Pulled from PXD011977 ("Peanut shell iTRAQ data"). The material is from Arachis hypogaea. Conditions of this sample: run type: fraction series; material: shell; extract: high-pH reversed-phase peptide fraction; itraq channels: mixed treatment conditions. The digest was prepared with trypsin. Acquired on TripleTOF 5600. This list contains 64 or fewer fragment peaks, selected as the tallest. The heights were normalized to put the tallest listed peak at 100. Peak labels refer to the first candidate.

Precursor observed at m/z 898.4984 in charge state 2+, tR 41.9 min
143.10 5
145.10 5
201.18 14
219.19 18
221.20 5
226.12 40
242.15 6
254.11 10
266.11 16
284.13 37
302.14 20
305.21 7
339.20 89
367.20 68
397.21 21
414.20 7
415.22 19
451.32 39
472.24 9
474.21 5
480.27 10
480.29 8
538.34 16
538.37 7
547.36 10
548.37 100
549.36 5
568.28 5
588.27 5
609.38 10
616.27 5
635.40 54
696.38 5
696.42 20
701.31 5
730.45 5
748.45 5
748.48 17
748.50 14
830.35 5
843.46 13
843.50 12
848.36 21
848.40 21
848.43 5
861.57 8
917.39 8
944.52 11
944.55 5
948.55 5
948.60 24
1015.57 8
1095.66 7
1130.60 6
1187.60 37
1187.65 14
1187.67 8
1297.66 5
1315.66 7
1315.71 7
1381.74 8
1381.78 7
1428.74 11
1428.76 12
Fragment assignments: 284.13 = b3-H2O, 302.14 = b3, 305.21 = intact tag, 397.21 = b4-H2O, 415.22 = b4, 451.32 = y1, 472.24 = b5, 548.37 = y2, 635.40 = y3, 701.31 = b7, 748.48 = y4, 830.35 = b8-H2O, 848.36 = b8, 861.57 = y5, 917.39 = b9-H2O, 948.60 = y6, 1095.66 = y7, 1381.78 = y10
Candidate: [Acetyl]-ASTLGDNFSLLSPK[iTRAQ8plex] (high, 99%)
Elemental formula: C73[13C]7H130N19[15N]O26 | Calculated monoisotopic mass: 1794.9670 Da | Precursor error: +8.5 ppm | Matched intensity: 40% | Measured neutral mass: 1794.982 Da